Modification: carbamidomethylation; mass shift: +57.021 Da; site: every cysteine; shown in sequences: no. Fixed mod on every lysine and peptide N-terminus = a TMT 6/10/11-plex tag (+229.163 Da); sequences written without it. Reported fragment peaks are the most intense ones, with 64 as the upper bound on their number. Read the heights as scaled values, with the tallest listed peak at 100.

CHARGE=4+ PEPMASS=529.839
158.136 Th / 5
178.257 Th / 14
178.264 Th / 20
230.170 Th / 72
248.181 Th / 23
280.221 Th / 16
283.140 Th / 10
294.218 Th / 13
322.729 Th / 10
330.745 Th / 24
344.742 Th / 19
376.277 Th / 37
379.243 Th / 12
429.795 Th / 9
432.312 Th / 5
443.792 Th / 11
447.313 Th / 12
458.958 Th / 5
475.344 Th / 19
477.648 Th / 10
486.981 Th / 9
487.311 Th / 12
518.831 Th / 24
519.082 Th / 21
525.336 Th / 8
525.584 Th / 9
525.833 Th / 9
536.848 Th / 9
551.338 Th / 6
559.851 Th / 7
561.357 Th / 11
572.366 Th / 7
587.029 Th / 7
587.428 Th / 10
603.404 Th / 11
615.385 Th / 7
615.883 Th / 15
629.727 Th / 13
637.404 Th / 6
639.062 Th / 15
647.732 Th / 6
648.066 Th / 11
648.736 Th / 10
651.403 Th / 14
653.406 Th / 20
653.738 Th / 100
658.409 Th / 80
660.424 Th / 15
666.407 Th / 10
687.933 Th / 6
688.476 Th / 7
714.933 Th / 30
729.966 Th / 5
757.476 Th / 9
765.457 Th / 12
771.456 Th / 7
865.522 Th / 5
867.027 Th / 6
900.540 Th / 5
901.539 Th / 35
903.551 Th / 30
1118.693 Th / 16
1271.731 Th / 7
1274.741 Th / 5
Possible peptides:
- KTPTSAGKPNAK (prob. 0.99)
Formula: C83[13C]16H170N20[15N]4O25 | Bonds covered: 11 of 11 | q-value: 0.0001 | Taxon: Cricetulus griseus | Neutral mass: 2115.327 Da
Matched peaks:
mz,ion
230.170,tag ion
283.140,internal PNA
294.218,b1 2+
344.742,b2 2+
376.277,y1
443.792,b4 2+
447.313,y2
486.981,b8 3+
487.311,b5 2+
525.336,precursor-H2O 4+
525.584,precursor-NH3 4+
525.833,precursor-NH3 4+ iso1
536.848,y6 2+
551.338,b7 2+
561.357,y3
572.366,y7 2+
587.428,b1
615.883,y8 2+
658.409,y4
666.407,y9 2+
688.476,b2
714.933,y10 2+
729.966,b8 2+
765.457,y11 2+
771.456,internal PTSAGK

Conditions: Sampled organism(s): Cricetulus griseus. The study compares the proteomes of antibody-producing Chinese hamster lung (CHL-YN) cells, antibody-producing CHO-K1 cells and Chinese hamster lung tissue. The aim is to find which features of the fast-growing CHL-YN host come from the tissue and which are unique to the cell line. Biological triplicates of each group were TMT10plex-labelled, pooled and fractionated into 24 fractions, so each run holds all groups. Experimental condition: tmt channels: CHO-K1-IgG cells, CHL-YN-IgG cells, lung tissue (triplicates); fraction: 24. Protease: trypsin. The spectra come from Orbitrap Fusion Lumos, and fragmentation was by HCD.